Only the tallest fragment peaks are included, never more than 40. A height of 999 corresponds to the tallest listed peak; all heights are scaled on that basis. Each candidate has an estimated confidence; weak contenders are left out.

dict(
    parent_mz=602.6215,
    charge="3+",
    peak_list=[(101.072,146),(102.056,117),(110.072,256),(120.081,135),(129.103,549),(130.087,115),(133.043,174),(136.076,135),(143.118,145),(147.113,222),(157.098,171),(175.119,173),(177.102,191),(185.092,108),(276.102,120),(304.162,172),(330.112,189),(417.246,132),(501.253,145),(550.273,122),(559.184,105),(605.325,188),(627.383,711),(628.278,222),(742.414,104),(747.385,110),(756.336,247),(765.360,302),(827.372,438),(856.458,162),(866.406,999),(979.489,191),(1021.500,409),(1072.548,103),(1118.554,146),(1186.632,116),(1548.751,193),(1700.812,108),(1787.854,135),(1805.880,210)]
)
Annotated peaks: 866.406 -> y(8) | 129.103 -> y(1)-H2O | 827.372 -> b(7) | 765.360 -> y(7) | 756.336 -> b(6) | 628.278 -> b(5) | 147.113 -> y(1) | 979.489 -> y(9) | 605.325 -> y(6) | 133.043 -> a(1) | 101.072 -> immonium Q | 102.056 -> immonium E | 130.087 -> y(1)-NH3
Match: C[+57.0215]PQLEQAITC[+57.0215]SGGEKK (prob. 99%)
Mods: carbamidomethylation on C1 and carbamidomethylation on C10
Formula: C73H124N22O27S2
Matched intensity: 45%
Cleavages seen: 7 of 15
Source protein: Guanine nucleotide-binding protein-like 3 (GNL3, F1NLK0)
Residues: 159-174
Order taken from the database: C1-E5, S11-K15

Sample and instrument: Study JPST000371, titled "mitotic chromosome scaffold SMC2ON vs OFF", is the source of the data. Organism(s): Gallus gallus. The study compares the protein composition of mitotic chromosome scaffolds from chicken cells with the condensin subunit SMC2 switched on or off. It uses SILAC labelling so that both conditions are mixed and quantified within the same runs. Experimental condition: material: mitotic chromosome scaffold; silac mix: SMC2 on versus SMC2 off. Digestion was done with trypsin. Which instrument? LTQ Orbitrap Velos.